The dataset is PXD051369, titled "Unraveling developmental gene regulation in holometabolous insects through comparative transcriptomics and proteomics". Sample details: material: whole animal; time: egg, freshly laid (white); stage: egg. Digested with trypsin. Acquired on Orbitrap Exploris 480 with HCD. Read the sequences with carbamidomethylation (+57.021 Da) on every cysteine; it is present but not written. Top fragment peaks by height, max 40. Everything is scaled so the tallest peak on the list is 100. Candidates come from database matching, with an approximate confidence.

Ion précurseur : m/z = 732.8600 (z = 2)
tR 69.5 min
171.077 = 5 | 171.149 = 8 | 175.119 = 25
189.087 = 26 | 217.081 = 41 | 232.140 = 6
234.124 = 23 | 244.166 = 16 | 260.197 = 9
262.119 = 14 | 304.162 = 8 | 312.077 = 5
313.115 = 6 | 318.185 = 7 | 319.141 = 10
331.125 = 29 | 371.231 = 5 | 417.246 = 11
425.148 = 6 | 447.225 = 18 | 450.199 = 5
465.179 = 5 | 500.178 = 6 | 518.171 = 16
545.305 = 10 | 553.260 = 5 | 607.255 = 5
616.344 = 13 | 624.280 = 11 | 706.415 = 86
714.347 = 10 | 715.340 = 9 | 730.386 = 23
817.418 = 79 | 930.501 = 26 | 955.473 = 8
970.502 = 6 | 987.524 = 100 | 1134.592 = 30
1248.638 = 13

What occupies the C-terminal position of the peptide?
Arginine (R)

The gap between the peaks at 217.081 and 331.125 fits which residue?
That is a gap of 114.044, so it matches asparagine (N) (residue mass 114.043).

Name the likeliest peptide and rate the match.
SENFGLSNAQLER
Match confidence: high, 99%

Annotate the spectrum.
| m/z | ion |
|---|---|
| 175.119 | y(1) |
| 189.087 | a(2) |
| 217.081 | b(2) |
| 234.124 | int NF-CO |
| 262.119 | int NF |
| 304.162 | y(2) |
| 313.115 | b(3)-H2O |
| 318.185 | int FGL |
| 319.141 | int NFG |
| 331.125 | b(3) |
| 417.246 | y(3) |
| 545.305 | y(4) |
| 616.344 | y(5) |
| 730.386 | y(6) |
| 817.418 | y(7) |
| 930.501 | y(8) |
| 970.502 | y(9)-NH3 |
| 987.524 | y(9) |
| 1134.592 | y(10) |
| 1248.638 | y(11) |

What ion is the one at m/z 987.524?
m/z 987.524 corresponds to y(9), i.e. the last 9 residues (GLSNAQLER), charge 1+.

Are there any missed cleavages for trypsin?
Missed sites: 0.

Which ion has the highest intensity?
Identity of m/z 987.524: y(9) - the last 9 residues (GLSNAQLER), charge 1+.